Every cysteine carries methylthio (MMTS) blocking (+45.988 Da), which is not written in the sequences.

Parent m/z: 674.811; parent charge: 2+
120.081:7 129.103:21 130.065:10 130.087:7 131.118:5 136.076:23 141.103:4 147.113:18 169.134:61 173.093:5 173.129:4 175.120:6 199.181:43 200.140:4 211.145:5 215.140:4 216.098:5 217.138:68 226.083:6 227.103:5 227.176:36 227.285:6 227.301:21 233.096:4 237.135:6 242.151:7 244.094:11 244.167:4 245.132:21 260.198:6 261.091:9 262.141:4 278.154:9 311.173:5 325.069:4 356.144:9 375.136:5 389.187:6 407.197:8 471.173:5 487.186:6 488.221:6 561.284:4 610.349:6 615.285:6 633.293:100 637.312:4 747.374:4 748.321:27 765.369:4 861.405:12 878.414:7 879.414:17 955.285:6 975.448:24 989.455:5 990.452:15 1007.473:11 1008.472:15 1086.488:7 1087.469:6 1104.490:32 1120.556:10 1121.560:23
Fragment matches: 147.113 = y1 +K | 278.154 = y2 +M | 407.197 = y3 +E | 633.293 = y5 +PE | 748.321 = y6 +D | 861.405 = y7 +I | 975.448 = y8 +N | 1104.490 = y9 +E | 245.132 = b2 +LM | 488.221 = b4 +EN | 129.103 = y1-H2O | 130.087 = y1-NH3 | 389.187 = y3-H2O | 615.285 = y5-H2O | 1086.488 = y9-H2O | 1087.469 = y9-NH3 | 217.138 = a2 | 216.098 = internal-EN-CO | 226.083 = internal-EN-H2O | 227.103 = internal-PE | 233.096 = internal-ME-CO | 244.094 = internal-EN | 261.091 = internal-ME | 356.144 = internal-PEE | 375.136 = internal-MEN | 471.173 = internal-DPEE | 487.186 = internal-PEEM
Match: LMENIDPEEMK
ID confidence: 99%
Other possibilities: none
Molecular formula: C56H93N13O21S2; Theoretical neutral mass: 1347.6050 Da; Matched intensity: 52%; Backbone bonds with an ion: 8 of 10; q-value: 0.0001; Precursor neutral mass: 1347.607 Da

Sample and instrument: The specimen is from Arabidopsis thaliana. The peptides result from digestion with trypsin. Spectra were acquired by HCD fragmentation; the instrument was Orbitrap Exploris 480.